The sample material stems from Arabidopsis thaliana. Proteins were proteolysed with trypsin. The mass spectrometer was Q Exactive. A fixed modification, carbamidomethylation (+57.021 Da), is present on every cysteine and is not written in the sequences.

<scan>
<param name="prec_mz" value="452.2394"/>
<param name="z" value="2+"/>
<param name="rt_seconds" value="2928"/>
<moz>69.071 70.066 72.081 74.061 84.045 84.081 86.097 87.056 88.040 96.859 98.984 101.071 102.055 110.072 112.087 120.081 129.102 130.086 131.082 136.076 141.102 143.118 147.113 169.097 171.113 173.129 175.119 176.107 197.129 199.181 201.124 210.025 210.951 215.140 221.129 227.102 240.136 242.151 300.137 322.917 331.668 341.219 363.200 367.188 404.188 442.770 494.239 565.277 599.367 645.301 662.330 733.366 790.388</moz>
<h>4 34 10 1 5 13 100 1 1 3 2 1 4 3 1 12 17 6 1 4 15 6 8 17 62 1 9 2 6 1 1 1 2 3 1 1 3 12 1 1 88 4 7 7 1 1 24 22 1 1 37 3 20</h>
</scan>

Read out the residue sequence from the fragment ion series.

Precursor m/z = 452.2394, charge = 2+, neutral mass = 902.464 Da.

y series (read from the C-terminus; start 19.018, water plus a proton):
y1 175.119: +156.101 = R
y3 363.200: +188.081 = a mass that would fit G + M, or S + T
y4 494.239: +131.039 = M
y5 565.277: +71.038 = A
y6 662.330: +97.053 = P
y7 733.366: +71.036 = A
y8 790.388: +57.022 = G
From the last y ion to the intact peptide (MH+): 113.08 = L/I

b ions in order from the N-terminus, measured from a proton (1.007):
b2 171.113: +170.106 = a mass that would fit A + V, or G + L/I
b3 242.151: +71.038 = A

The steps fix LGAPAM[gap 188.081]R, where a mass stands for residues that they leave open. L = Leu or Ile.

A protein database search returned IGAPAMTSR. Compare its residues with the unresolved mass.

Gap 188.081 -> TS (188.080)
Calculated mass 902.464 Da; observed 902.464 Da.

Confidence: 0.99
Interpreted peaks:
  86.097 imm. L/I
  331.668 y6++
  171.113 b2+
  662.330 y6+
  70.066 imm. P
  494.239 y4+
  565.277 y5+
  790.388 y8+
  169.097 internal AP
  141.102 internal AP-CO
  242.151 b3+
  175.119 y1+
  367.188 y7++
  363.200 y3+
  143.118 a2+
  733.366 y7+
  240.136 internal APA
  112.087 imm. R-NH3
  300.137 internal PAM
  645.301 y6-NH3+
  74.061 imm. T